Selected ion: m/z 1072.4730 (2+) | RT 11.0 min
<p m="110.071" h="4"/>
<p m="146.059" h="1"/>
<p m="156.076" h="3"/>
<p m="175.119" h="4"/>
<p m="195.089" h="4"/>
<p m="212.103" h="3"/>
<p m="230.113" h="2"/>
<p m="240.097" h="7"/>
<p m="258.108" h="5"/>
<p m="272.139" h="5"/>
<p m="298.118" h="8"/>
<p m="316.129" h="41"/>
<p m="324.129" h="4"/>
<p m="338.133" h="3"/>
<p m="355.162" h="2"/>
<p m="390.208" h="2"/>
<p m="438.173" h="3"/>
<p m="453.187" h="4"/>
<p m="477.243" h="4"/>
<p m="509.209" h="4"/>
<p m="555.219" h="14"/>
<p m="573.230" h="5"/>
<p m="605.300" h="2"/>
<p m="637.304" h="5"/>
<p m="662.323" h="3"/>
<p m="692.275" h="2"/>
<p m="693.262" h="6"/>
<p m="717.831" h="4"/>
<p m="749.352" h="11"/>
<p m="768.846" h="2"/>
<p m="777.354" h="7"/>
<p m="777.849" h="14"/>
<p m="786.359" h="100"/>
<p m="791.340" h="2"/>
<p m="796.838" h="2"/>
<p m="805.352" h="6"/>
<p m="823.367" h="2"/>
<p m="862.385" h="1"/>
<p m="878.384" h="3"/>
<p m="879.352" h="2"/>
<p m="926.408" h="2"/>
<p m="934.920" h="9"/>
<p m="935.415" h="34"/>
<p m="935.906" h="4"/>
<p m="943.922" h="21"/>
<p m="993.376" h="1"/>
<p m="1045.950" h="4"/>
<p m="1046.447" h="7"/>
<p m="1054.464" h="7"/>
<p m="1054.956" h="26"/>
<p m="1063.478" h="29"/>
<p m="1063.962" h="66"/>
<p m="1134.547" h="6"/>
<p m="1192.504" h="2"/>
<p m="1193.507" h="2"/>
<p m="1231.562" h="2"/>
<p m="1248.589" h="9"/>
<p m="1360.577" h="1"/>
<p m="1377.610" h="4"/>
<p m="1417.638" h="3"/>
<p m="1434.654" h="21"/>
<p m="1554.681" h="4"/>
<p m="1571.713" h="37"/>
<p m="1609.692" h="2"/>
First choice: QEPW[+31.9898]HGENAKGESGQSTNR
Probability: 0.90
Competing matches: none in contention
Monoisotopic mass: 2142.9315 Da | Explained intensity: 78% | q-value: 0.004 | Protein's organism: Homo sapiens | Residues whose order the peaks leave open: Q1-E2, G6-E7, A9-K10, G11-E12, T17-N18
Ions assigned:
ion	m/z
y15++	786.359
parent-NH3++	1063.962
internal-PW[+31.9898]	316.129
y15	1571.713
y9	935.415
y17++	943.922
y14	1434.654
b4-H2O	555.219
y15-NH3++	777.849
y7	749.352
y12	1248.589
y17-H2O++	934.920
b2-H2O	240.097
y15-H2O++	777.354
b5-NH3	693.262
y11	1134.547
b2	258.108
b4	573.230
y1	175.119
internal-HG	195.089
imm. H	110.071
y15-NH3	1554.681
internal-PW[+31.9898]H	453.187
y14++	717.831
y4	477.243
internal-HGE	324.129
y6	662.323
internal-HGEN	438.173
y14-NH3	1417.638
b3-NH3	338.133
a2	230.113
b5-H2O	692.275
y3	390.208
b10-NH3 iso1	1193.507
b10-NH3	1192.504
b3	355.162
y5	605.300
y12-NH3	1231.562
b8-NH3	993.376

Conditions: The sample material stems from Homo sapiens. The study assesses protamine isoforms and post-translational modifications in human sperm to find how they differ in infertile men with reduced sperm motility or low sperm count. Sperm from fertile normozoospermic men, infertile asthenozoospermic men and infertile oligoasthenoteratozoospermic men were analysed by top-down and bottom-up LC-MS. These bottom-up runs digest gel-isolated protamine bands with trypsin, chymotrypsin or elastase. Conditions of this sample: material: sperm; extract: acid-extracted protamines, gel bands of protamine 1 and 2. Protease: trypsin. Spectrometer: Orbitrap Fusion Lumos.